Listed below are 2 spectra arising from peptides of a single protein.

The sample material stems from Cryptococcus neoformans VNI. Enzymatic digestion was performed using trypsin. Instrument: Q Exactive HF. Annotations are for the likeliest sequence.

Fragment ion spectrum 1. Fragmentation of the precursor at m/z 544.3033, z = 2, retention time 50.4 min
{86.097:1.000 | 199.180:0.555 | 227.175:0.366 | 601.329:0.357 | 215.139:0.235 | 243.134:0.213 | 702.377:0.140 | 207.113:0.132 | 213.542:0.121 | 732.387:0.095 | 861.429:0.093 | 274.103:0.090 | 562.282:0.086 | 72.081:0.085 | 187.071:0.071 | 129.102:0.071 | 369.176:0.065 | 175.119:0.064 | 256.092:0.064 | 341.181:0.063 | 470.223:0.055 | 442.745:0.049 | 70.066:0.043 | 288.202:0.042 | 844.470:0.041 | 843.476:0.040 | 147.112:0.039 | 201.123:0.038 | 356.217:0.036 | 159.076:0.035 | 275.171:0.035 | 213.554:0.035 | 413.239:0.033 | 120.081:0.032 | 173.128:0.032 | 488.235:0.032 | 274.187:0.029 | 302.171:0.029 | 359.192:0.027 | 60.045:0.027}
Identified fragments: y1 (147.11); y2 (275.17); y5 (562.28); y7 (732.39); y8 (861.43); b2 (227.18); b3 (356.22); b4 (413.24); y1-H2O (129.10); a2 (199.18); internal SA (159.08); internal LS-CO (173.13); internal LS (201.12); internal LE-CO (215.14); internal LE (243.13); imm. S (60.05); imm. L/I (86.10)
Peptide: ILEGLSAEQK - 99%
Likely co-fragmented peptide: ADSLTPSELR (2+, m/z 544.78): y1 (175.12); b2 (187.07); b3 (274.10); y2 (288.20); b5 (488.24); y5 (601.33); y6 (702.38)

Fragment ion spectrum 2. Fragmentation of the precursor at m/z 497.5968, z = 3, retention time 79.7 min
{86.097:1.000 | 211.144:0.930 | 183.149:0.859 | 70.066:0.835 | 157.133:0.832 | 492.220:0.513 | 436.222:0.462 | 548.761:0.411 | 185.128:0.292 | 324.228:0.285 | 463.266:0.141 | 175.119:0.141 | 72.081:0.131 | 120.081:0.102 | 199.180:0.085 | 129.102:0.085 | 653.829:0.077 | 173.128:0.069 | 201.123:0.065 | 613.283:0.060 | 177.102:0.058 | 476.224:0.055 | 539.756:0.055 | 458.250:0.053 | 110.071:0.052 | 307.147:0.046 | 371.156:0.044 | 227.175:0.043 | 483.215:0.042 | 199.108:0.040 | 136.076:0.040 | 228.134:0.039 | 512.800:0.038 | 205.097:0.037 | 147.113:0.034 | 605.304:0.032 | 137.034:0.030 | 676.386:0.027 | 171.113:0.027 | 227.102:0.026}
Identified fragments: y1 (175.12); y3 (476.22); y4 (613.28); y4(2+) (307.15); y8(2+) (492.22); y9(2+) (548.76); y10(2+) (605.30); y11(2+) (653.83); y11(3+) (436.22); b2 (185.13); y8-H2O(2+) (483.22); y9-H2O(2+) (539.76); a2 (157.13); internal PT-CO (171.11); internal IP-CO (183.15); internal PT (199.11); internal IL-CO (199.18); internal IP (211.14); internal IL (227.18); internal IPI (324.23); internal PTGD (371.16); imm. P (70.07); imm. L/I (86.10); imm. H (110.07)
Peptide: AIPILPTGDHWDR - 99%

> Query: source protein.
Acetyl-CoA carboxylase/biotin carboxylase (CNAG_05759, J9VTZ1).